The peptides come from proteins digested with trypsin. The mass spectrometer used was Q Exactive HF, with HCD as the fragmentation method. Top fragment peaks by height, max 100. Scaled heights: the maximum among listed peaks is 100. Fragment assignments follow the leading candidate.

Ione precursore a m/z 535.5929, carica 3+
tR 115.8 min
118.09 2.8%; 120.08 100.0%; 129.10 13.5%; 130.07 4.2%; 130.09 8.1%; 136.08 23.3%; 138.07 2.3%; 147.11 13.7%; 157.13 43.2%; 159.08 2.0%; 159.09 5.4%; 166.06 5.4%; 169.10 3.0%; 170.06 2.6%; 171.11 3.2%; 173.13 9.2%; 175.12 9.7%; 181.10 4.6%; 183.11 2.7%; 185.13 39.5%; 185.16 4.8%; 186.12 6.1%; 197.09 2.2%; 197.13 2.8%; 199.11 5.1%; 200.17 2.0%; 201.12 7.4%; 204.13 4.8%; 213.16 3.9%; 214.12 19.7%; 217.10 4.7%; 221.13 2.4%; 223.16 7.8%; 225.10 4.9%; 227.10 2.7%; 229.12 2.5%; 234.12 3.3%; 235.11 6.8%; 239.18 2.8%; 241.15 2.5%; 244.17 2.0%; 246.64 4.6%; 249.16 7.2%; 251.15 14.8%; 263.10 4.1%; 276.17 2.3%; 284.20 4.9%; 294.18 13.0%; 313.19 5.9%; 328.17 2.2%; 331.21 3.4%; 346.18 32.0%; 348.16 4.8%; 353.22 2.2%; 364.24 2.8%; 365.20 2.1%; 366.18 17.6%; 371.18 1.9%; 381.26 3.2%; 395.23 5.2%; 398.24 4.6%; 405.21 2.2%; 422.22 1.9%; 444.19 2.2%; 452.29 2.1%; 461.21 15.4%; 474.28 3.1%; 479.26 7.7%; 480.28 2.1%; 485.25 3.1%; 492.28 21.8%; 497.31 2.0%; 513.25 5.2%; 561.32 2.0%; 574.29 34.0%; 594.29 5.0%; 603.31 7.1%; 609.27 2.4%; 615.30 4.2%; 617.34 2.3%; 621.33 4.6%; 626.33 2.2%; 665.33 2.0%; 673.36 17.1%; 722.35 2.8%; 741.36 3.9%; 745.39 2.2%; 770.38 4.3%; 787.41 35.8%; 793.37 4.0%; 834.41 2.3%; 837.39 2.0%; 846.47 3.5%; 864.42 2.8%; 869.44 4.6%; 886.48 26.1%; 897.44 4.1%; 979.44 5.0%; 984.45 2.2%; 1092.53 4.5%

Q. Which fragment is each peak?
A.
147.11	y_1 +K
294.18	y_2 +F
395.23	y_3 +T
492.28	y_4 +P
246.64	y_4^2+
621.33	y_5 +E
793.37	y_7 +GD
864.42	y_8 +A
979.44	y_9 +D
1092.53	y_10 +L
615.30	y_11^2+ +H
263.10	b_2 +FD
513.25	b_4 +IH
626.33	b_5 +L
741.36	b_6 +D
371.18	b_6^2+
984.45	b_9 +AGD
129.10	y_1-H2O
130.09	y_1-NH3
276.17	y_2-H2O
474.28	y_4-H2O
603.31	y_5-H2O
235.11	a_2
485.25	a_4
364.24	internal-IHL
366.18	internal-DIH
479.26	internal-DIHL
120.08	Imm-F

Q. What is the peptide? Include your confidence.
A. FDIHLDAGDEPTFK (prob. 0.99)